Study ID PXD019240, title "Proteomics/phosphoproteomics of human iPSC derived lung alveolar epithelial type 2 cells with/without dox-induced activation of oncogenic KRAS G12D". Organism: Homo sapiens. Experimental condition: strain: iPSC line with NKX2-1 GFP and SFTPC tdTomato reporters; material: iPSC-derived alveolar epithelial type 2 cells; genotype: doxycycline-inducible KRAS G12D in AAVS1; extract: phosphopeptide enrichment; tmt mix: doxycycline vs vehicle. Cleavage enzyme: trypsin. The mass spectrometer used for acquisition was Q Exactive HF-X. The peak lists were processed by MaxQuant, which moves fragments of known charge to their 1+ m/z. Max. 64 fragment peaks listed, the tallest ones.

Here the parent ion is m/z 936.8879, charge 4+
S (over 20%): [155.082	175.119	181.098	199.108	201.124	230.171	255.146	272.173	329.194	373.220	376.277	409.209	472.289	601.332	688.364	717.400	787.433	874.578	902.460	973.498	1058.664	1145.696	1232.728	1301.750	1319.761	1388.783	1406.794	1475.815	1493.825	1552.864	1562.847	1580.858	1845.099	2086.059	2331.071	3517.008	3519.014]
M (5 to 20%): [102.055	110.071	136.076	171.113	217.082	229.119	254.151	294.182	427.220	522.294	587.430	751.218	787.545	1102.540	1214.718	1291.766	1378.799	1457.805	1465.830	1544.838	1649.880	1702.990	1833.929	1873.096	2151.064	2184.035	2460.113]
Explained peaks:
175.119  y(1) +R
272.173  y(2) +P
373.220  y(3) +T
472.289  y(4) +V
601.332  y(5) +E
688.364  y(6) +S
787.433  y(7) +V
902.460  y(8) +D
973.498  y(9) +A
1102.540  y(10) +E
587.430  b(1) +[TMT6plex]-K[TMT6plex]
787.545  b(3) +VT
874.578  b(4) +S
1058.664  b(6) +PS
1145.696  b(7) +S
1232.728  b(8) +S
1319.761  b(9) +S
1406.794  b(10) +S
1493.825  b(11) +S
1580.858  b(12) +S
255.146  y(2)-17
1214.718  b(8)-18
1301.750  b(9)-18
1388.783  b(10)-18
1475.815  b(11)-18
1562.847  b(12)-18
1649.880  b(13)-18
1291.766  a(9)
1378.799  a(10)
1465.830  a(11)
1552.864  a(12)
171.113  internal TP-28
181.098  internal TP-18
199.108  internal TP
201.124  internal VT
217.082  internal SE
229.119  internal EV
427.220  internal EVTP
102.055  Imm-E
230.171  cleaved tag
Top hit: [TMT6plex]-K[TMT6plex]VTSPSSSSSSSSS[Phospho]DS[Phospho]ES[Phospho]DDEADVSEVTPR
Match confidence: 35%
Other contenders: [TMT6plex]-K[TMT6plex]VTSPSSSSSSSS[Phospho]SDS[Phospho]ES[Phospho]DDEADVSEVTPR - 20%; [TMT6plex]-K[TMT6plex]VTSPSSSSSSSS[Phospho]S[Phospho]DS[Phospho]ESDDEADVSEVTPR - 15%; [TMT6plex]-K[TMT6plex]VTSPSSSSSSSS[Phospho]S[Phospho]DSES[Phospho]DDEADVSEVTPR - 10%